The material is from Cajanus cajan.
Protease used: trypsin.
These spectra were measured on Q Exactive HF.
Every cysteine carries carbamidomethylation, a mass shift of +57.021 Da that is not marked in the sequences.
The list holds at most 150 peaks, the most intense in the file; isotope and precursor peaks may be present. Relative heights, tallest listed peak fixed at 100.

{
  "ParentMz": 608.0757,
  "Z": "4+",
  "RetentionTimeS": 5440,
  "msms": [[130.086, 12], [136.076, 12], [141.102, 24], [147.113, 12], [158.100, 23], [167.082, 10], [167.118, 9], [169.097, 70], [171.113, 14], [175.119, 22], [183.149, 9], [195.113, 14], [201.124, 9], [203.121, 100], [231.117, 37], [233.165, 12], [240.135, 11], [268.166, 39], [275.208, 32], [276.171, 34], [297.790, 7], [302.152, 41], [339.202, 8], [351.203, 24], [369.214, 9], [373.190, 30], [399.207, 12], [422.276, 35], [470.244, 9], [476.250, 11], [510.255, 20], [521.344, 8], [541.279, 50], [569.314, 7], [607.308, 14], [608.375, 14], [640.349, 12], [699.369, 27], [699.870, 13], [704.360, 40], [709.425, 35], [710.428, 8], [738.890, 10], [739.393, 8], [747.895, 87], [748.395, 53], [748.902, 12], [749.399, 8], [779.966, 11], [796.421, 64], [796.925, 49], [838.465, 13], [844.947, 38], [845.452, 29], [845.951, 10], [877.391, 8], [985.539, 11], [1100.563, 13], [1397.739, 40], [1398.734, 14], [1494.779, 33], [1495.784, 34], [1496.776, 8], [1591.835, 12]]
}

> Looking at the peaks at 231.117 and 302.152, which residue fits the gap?
That is a gap of 71.035, so it matches alanine (A) (residue mass 71.037).

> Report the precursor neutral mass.
2428.274 Da, obtained as 4 × (m/z − 1.00728).

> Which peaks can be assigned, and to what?
mz,ion
147.113,y1
275.208,y2
422.276,y3
521.344,y4
709.425,y6
985.539,y8
1100.563,y9
1397.739,y12
699.369,y12++
1494.779,y13
747.895,y13++
796.421,y14++
844.947,y15++
231.117,b2
302.152,b3
373.190,b4
470.244,b5
541.279,b6
640.349,b7
1591.835,b16
130.086,y1-NH3
738.890,y13-H2O++
203.121,a2
141.102,internal-AP-CO
167.118,internal-PP-CO
169.097,internal-AP
171.113,internal-VA
195.113,internal-PP
201.124,internal-VT
240.135,internal-AAP
268.166,internal-PAV
276.171,internal-FK
339.202,internal-VAAP
369.214,internal-PAVT
476.250,internal-PPPPS
510.255,internal-PPSLD
607.308,internal-PPPSLD
699.870,y12++ M+1
710.428,y6 M+1
739.393,y13-H2O++ M+1
748.395,y13++ M+1
748.902,y13++ M+2
749.399,y13++ M+3
796.925,y14++ M+1
845.452,y15++ M+1
845.951,y15++ M+2
1398.734,y12 M+1
1495.784,y13 M+1
1496.776,y13 M+2

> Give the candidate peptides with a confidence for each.
MVAAPAVTPPPPSLDFETSVFKK [0.99]

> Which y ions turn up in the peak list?
y1, y2, y3, y4, y6, y8, y9, y12, y13, y14 and y15.

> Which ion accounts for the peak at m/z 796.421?
It is y14++ at m/z 796.421: the last 14 residues (PPPSLDFETSVFKK), charge 2+.

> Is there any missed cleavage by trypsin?
The count is 1, after K22.